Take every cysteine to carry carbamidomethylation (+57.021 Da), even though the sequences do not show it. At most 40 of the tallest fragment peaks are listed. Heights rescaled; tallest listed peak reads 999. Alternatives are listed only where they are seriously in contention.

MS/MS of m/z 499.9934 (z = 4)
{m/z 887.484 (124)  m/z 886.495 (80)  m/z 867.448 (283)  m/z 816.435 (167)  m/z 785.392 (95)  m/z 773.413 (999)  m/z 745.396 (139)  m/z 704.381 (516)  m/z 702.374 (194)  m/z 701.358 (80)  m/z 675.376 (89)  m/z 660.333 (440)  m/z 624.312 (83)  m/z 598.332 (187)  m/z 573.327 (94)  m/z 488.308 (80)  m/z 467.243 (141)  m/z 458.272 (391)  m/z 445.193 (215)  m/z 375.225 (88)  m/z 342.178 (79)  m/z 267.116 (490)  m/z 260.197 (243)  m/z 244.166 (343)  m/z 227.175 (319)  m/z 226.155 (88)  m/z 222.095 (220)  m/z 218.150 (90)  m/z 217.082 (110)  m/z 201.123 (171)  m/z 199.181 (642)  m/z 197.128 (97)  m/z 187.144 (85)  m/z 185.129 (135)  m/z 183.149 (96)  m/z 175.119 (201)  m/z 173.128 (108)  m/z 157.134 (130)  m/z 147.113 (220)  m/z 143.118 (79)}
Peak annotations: y(1) (147.113); y(2)-NH3 (201.123); b(3) (467.243); y(2) (218.150); b(5) (701.358); b(5)-H2O++ (342.178)
Peptide candidates:
#1 RFYPHTHNM(ox)DGFFIAK 90%
Theoretical neutral mass: 1995.9414 Da
Error: +1.6 ppm
Share of listed intensity explained: 9%
Bond coverage: 4 of 15
From protein: 28S rRNA (cytosine(4447)-C(5))-methyltransferase (NOP2, P46087)
Location: 568-583
Species: Homo sapiens
Neutral mass: 1995.944 Da
Order not fixed by the main ion series: R1-Y3, P4-H5, T6-I14

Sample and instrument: Sample source (organism): Homo sapiens. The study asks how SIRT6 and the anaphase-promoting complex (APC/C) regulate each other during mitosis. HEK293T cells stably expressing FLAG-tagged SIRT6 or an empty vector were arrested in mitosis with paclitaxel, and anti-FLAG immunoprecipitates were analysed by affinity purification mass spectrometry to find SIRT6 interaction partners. Sample conditions: strain: HEK293T; material: cells; treatment: paclitaxel (mitotic arrest); time: mitosis; medium: DMEM with 10% fetal bovine serum; extract: anti-FLAG immunoprecipitation, in-gel digest. Digestion: trypsin. The mass spectrometer used was Q Exactive HF, with HCD as the fragmentation method.